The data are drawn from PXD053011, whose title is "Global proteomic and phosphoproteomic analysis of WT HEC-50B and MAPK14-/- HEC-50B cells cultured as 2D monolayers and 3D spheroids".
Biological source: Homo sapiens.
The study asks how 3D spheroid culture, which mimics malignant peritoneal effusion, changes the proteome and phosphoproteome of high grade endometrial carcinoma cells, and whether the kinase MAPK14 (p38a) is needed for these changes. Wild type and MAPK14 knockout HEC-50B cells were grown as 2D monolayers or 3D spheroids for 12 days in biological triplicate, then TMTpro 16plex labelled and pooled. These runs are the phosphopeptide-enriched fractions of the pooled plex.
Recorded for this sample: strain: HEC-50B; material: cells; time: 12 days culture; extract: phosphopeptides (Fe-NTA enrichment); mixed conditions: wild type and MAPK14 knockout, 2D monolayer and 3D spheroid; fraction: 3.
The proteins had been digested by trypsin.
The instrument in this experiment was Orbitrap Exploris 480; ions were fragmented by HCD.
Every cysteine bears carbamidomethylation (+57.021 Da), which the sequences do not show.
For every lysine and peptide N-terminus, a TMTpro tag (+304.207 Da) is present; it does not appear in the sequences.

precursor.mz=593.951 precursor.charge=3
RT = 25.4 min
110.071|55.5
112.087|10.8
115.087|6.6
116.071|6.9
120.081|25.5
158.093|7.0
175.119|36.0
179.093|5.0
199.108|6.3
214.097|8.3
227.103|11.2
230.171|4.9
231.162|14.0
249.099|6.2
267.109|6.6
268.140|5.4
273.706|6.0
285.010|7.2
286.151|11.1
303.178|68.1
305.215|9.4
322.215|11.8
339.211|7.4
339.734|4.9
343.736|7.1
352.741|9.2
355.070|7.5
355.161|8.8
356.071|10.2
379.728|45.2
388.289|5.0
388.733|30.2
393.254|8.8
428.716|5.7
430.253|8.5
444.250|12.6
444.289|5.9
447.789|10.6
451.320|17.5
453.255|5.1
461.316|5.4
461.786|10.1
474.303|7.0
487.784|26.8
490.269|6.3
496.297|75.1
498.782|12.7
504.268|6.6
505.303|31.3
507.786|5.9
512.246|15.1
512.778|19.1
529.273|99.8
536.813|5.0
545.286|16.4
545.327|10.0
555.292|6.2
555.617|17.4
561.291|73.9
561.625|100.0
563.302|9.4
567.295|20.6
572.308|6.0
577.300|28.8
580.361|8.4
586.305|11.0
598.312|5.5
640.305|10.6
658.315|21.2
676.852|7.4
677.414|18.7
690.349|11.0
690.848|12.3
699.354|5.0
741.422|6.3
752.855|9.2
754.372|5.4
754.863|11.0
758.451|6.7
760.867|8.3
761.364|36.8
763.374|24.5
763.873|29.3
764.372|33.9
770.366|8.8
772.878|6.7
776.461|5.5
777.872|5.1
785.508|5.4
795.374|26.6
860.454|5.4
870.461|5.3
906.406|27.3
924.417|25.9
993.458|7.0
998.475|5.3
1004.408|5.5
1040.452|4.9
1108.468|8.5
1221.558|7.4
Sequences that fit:
* RLS[Phospho]DEHEPEQR 0.99
Mods: phosphorylation on S3
Calculated monoisotopic mass: 1778.8273 Da
Share of listed intensity explained: 52%
Cleavages seen: 7 of 10
Neutral mass: 1778.831 Da
Residues the ladder does not order: L2-D4, P8-E9
Annotated peaks:
  110.071 immonium H
  112.087 immonium R-NH3
  158.093 y1-NH3
  175.119 y1
  199.108 internal-EP-CO
  227.103 internal-EP
  231.162 b1++
  249.099 internal-EH-H2O
  267.109 internal-EH
  286.151 y2-NH3
  303.178 y2
  305.215 cleaved tag
  322.215 b3-H3PO4++
  355.161 internal-PEQ
  379.728 b4-H3PO4++
  428.716 b4++
  444.250 b5-H3PO4++
  461.316 b1
  512.246 y4-NH3
  512.778 b6-H3PO4++
  529.273 y4
  561.291 parent-H3PO4+++
  561.625 parent-H3PO4+++ iso1
  577.300 b7-H3PO4++
  640.305 y5-H2O
  658.315 y5
  690.349 b9-H3PO4++
  690.848 b9-H3PO4++ iso1
  754.372 b10-H3PO4++
  758.451 b4-H3PO4
  795.374 y6
  906.406 y7-H2O
  924.417 y7
  1108.468 y9-H3PO4
  1221.558 y10-H3PO4